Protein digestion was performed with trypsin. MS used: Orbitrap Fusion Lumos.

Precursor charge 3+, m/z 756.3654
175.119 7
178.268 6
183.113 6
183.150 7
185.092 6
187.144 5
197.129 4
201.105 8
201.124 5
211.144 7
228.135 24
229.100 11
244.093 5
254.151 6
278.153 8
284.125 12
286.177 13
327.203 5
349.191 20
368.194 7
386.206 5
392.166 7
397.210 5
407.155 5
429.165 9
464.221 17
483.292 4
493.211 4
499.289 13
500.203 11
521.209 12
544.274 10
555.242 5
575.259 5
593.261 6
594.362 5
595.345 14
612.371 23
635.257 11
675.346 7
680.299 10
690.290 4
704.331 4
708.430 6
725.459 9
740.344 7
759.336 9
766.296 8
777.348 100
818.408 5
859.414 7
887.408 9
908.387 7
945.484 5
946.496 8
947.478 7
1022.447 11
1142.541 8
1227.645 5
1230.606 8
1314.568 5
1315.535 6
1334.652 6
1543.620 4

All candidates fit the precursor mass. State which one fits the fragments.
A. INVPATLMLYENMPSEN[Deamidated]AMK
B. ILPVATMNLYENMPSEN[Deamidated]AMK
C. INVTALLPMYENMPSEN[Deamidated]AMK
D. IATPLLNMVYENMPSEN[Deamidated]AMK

C, which is INVTALLPMYENMPSEN[Deamidated]AMK. Count of matched b and y ions: 10 for A, 8 for B, 12 for C and 9 for D.

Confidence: 0.99
Assigned peaks:
183.113,int. VT-H2O
183.150,int. LP-CO
185.092,int. PS
201.105,int. PM-CO
201.124,int. VT
211.144,int. LP
228.135,b2
229.100,int. PM
244.093,int. EN
278.153,y2
286.177,int. TAL
327.203,b3
349.191,y3
386.206,int. NVTA
392.166,int. PMY
407.155,int. YEN
429.165,int. PSEN[Deamidated]
464.221,y4
499.289,b5
500.203,int. PSEN[Deamidated]A
521.209,int. PMYE
575.259,y5-H2O
593.261,y5
594.362,b6-H2O
595.345,b6-NH3
612.371,b6
680.299,y6
708.430,b7-NH3
725.459,b7
759.336,y7-H2O
766.296,int. PMYENM
777.348,y7
908.387,y8
1227.645,b11-H2O